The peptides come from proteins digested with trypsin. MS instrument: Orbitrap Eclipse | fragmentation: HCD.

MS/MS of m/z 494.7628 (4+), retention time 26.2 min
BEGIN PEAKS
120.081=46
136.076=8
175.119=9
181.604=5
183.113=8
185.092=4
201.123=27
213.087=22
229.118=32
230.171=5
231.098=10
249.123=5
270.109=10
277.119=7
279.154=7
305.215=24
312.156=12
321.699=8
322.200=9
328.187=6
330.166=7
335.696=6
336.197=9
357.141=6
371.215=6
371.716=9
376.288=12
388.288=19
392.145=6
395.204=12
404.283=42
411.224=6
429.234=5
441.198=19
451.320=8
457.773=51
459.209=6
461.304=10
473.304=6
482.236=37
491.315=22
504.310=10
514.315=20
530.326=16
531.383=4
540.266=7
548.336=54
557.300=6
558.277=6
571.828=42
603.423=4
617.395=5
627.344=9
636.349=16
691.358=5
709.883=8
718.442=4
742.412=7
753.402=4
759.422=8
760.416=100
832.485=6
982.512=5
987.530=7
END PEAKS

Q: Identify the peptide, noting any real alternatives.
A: VEVTEFEDIK(tmtpro)SGYR
Confidence: 0.99

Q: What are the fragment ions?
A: {"175.119": "y1", "395.204": "y3", "482.236": "y4", "457.773": "y5++", "514.315": "y6++", "571.828": "y7++", "636.349": "y8++", "709.883": "y9++", "229.118": "b2", "328.187": "b3", "429.234": "b4", "558.277": "b5", "627.344": "y8-H2O++", "411.224": "b4-H2O", "540.266": "b5-H2O", "201.123": "a2", "312.156": "internal EVT-H2O", "330.166": "internal EVT", "392.145": "internal FED", "459.209": "internal EVTE", "120.081": "imm(F)", "136.076": "imm(Y)", "305.215": "intact tag"}

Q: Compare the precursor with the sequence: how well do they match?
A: The error is -0.1 ppm relative to the theoretical m/z of 494.7629.

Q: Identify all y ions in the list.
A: y1, y3, y4, y5, y6, y7, y8 and y9.